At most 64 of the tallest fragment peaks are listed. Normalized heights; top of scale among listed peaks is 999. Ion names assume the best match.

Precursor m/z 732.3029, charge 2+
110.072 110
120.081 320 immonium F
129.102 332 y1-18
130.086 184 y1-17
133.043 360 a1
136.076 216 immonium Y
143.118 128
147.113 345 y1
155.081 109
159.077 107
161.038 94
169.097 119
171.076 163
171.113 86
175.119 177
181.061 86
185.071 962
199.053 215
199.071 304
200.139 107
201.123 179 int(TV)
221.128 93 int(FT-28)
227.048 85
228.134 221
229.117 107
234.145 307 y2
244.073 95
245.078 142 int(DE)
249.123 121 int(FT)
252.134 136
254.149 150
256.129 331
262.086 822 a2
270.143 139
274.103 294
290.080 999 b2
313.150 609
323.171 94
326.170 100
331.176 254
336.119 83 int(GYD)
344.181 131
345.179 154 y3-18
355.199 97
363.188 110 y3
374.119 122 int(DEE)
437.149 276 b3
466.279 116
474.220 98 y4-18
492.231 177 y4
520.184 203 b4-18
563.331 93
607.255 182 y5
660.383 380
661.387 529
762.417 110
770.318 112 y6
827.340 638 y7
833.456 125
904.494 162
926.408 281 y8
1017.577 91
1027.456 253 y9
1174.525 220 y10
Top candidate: C(cam)EFTVGYDEESK
P(correct): 0.99
Other candidates: n/a
Modifications: carbamidomethylation on C1; Precursor error: -0.7 ppm; Share of listed intensity explained: 50%; Bond coverage: 10 of 11; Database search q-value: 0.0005; Order taken from the database: C1-E2

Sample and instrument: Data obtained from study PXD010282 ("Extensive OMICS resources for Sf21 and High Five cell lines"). The study covers Spodoptera frugiperda and Trichoplusia ni. Conditions of this sample: strain: Sf21; material: cells; extract: tryptic peptides, high pH reversed-phase prefractionated; method: MaxQuant Andromeda peak list, HCD FTMS. Proteins were proteolysed with trypsin. Fragments with a clear isotope pattern were recalculated as singly charged ions.